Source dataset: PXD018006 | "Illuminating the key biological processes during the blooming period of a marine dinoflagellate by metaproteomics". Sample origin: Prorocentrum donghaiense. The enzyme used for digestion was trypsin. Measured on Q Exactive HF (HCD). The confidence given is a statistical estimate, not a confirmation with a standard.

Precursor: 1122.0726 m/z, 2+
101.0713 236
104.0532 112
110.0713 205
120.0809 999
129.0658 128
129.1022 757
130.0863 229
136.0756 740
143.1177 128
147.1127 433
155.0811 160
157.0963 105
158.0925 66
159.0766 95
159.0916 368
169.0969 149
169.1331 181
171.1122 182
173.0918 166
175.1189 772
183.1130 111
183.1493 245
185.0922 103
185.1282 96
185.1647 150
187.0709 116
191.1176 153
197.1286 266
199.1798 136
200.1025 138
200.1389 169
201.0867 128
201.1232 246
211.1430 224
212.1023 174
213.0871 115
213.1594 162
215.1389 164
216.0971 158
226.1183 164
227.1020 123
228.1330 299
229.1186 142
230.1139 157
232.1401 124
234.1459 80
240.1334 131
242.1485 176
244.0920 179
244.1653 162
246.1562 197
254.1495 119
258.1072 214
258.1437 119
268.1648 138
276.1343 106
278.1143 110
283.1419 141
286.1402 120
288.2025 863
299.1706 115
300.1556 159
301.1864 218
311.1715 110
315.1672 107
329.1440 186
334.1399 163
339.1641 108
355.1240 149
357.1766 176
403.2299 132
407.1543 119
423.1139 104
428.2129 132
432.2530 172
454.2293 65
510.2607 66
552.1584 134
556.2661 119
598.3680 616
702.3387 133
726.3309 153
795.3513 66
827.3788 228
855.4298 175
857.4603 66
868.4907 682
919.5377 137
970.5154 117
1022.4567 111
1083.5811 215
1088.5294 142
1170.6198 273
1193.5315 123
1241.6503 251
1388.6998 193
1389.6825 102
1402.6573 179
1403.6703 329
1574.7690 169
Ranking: none found